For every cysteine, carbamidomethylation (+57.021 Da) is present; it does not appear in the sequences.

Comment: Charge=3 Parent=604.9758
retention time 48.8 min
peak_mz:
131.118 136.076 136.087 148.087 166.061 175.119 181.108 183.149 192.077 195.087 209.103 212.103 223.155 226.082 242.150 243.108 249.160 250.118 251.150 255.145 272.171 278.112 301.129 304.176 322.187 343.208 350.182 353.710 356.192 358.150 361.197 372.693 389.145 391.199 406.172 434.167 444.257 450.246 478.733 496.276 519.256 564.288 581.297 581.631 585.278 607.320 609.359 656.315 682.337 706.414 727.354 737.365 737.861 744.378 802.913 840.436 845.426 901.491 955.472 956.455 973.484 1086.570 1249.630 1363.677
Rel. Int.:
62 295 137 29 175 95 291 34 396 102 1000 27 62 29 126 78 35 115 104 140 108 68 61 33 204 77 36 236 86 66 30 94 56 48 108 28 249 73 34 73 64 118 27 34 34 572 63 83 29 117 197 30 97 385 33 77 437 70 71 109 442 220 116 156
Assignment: AHLQNYIQTHYTAPR
ID confidence: 99%
PTMs: none; Formula: C81H121N25O23; Calculated mass: 1811.9067 Da; Backbone bonds with an ion: 14 of 14; Protein: Mitochondrial-processing peptidase subunit beta (KK1_030138, A0A151S069); Location: 119-133; Observed mass: 1811.906 Da
Fragment assignments: 136.076: imm(Y), 175.119: y1, 181.108: a2, 209.103: b2, 223.155: internal HL-CO, 242.150: internal LQ, 243.108: internal QN, 250.118: internal NY-CO, 251.150: internal HL, 255.145: y2-NH3, 272.171: y2, 278.112: internal NY, 301.129: internal HY, 304.176: b3-H2O, 322.187: b3, 343.208: y3, 356.192: internal LQN, 372.693: y6²⁺, 391.199: internal NYI, 406.172: internal QNY, 444.257: y4, 450.246: b4, 478.733: y8-NH3²⁺, 519.256: internal LQNY, 564.288: b5, 581.297: y14³⁺, 581.631: y14³⁺ 13C, 607.320: y5, 682.337: y11²⁺, 727.354: b6, 737.365: y12-H2O²⁺, 737.861: y12-NH3²⁺, 744.378: y6, 802.913: y13²⁺, 840.436: b7, 845.426: y7, 955.472: y8-H2O, 956.455: y8-NH3, 973.484: y8, 1086.570: y9, 1249.630: y10, 1363.677: y11

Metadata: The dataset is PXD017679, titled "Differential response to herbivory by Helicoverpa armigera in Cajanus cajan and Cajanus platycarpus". The sample derives from Cajanus cajan. Sample details: material: leaf. Proteins were cut into peptides with trypsin. Spectra from Q Exactive HF.